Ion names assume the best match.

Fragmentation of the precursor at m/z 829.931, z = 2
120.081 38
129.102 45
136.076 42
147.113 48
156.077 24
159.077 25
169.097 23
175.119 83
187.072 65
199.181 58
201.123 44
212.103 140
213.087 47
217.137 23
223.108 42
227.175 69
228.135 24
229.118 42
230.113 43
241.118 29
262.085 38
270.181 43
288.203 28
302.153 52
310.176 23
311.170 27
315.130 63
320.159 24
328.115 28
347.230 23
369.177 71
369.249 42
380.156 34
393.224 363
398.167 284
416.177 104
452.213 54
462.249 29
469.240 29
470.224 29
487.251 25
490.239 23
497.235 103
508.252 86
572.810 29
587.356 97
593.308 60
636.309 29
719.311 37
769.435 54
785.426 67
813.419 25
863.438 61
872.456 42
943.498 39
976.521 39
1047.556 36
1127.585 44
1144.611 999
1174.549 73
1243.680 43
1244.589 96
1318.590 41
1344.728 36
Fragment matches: y1 +R = 175.119 | y3 +AF = 393.224 | y4 +N[+0.9840] = 508.252 | y5 +Q = 636.309 | y7 +NL = 863.438 | y8 +L = 976.521 | y9 +A = 1047.556 | y10 +P = 1144.611 | y10^2+ = 572.810 | y11 +V = 1243.680 | y12 +T = 1344.728 | b2 +GE = 187.072 | b3 +Q = 315.130 | b4 +T = 416.177 | y4-H2O = 490.239 | y10-NH3 = 1127.585 | b4-H2O = 398.167 | b5-H2O = 497.235 | a2 = 159.077 | int. PA = 169.097 | int. TV = 201.123 | int. QT-H2O = 212.103 | int. LN = 228.135 | int. QT = 230.113 | immonium F = 120.081
Putative peptide: GEQTVPALNLQN[+0.9840]AFR, 98%
Cleavages seen: 11 of 14
Protein: FACT complex subunit SPT16 (SUPT16H, Q9Y5B9)
Protein's organism: Homo sapiens
Stretches of unproven order: G1-E2, N9-L10, A13-F14

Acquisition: Origin (species): Homo sapiens. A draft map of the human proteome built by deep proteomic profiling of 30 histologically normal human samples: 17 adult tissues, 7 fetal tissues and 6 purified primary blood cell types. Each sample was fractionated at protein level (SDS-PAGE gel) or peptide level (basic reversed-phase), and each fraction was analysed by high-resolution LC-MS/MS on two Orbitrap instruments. Sample conditions: clinical group: histologically normal; time: adult; material: CD4+ T cells; extract: basic reversed-phase peptide fractionation; method: basic reversed-phase fractionation, LTQ Orbitrap Elite; fraction: 11. Precursor fragmentation: HCD.